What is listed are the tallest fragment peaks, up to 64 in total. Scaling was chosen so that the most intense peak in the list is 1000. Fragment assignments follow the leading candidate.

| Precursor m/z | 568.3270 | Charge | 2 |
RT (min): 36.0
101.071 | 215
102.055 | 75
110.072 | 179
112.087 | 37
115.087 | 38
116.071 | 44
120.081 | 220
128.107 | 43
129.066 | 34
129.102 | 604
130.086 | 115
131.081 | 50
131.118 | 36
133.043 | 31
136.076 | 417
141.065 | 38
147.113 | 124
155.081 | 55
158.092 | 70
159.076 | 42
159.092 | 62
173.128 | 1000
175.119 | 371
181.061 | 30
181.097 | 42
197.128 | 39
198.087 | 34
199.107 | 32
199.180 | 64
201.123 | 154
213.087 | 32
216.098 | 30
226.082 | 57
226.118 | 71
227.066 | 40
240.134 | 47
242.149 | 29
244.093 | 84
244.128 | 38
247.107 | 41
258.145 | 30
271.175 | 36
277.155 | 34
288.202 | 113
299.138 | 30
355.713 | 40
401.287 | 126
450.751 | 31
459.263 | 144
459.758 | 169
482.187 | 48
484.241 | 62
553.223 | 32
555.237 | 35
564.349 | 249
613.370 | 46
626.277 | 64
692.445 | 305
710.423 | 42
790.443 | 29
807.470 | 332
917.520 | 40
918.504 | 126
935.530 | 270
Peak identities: y1 = 175.119; y2 = 288.202; y3 = 401.287; y4 = 564.349; y5 = 692.445; y6 = 807.470; y7 = 935.530; b2 = 201.123; y1-NH3 = 158.092; y2-NH3 = 271.175; y6-NH3 = 790.443; y7-H2O = 917.520; y7-NH3 = 918.504; y7-H2O²⁺ = 459.263; y7-NH3²⁺ = 459.758; a2 = 173.128; QD-CO internal = 216.098; LQ internal = 242.149; QD internal = 244.093; DK internal = 244.128; YL internal = 277.155; imm. Q = 101.071; imm. R-NH3 = 112.087; imm. Y = 136.076
Best candidate: SLQDKYLLR
P(correct): 99%
PTMs: none
Chemical formula: C51H86N14O15
Calculated mass: 1134.6397 Da
Precursor mass error: -0.2 ppm
Intensity explained: 61%
Backbone bonds with an ion: 7 of 8
Source protein: Deubiquitinating protein VCPIP1 (VCPIP1, Q96JH7)
Residues: 404-412

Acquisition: Species sampled: Homo sapiens. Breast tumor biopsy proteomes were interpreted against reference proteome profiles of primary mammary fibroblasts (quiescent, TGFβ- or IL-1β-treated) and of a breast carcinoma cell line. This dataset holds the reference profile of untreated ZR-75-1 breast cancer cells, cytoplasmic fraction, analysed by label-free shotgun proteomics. The sample: strain: ZR-75-1; material: cultured breast cancer cells; health: breast carcinoma cell line; method: label-free LC-MS/MS, Q Exactive. Enzyme: trypsin. Peptide fragmentation: HCD.